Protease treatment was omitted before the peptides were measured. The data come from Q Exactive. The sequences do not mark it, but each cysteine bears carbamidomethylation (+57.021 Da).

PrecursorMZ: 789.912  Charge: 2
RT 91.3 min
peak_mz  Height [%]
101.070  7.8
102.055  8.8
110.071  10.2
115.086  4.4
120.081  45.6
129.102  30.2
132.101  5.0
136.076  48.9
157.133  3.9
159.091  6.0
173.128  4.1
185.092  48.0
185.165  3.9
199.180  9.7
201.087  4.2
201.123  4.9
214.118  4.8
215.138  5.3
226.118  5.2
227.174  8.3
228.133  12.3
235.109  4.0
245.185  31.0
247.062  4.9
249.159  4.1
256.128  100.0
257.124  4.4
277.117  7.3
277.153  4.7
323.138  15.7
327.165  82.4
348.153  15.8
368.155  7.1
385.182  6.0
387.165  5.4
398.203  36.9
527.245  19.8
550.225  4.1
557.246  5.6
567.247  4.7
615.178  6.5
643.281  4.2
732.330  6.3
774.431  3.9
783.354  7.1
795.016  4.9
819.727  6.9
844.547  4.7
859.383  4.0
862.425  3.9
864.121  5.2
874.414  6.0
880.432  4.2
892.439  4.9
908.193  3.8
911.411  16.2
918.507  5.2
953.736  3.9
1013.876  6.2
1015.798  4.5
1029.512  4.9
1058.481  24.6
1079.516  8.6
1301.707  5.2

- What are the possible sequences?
  - (ac)-AAAAAEQQQFYLLL 0.99

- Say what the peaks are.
  132.101  y1
245.185  y2
185.092  b2
256.128  b3
327.165  b4
398.203  b5
527.245  b6
783.354  b8
911.411  b9
1058.481  b10
227.174  y2-H2O
228.133  a3
201.087  int. AE
214.118  int. AAA
249.159  int. YL-CO
257.124  int. QQ
277.153  int. YL
385.182  int. QQQ
101.070  imm(Q)
102.055  imm(E)
120.081  imm(F)
136.076  imm(Y)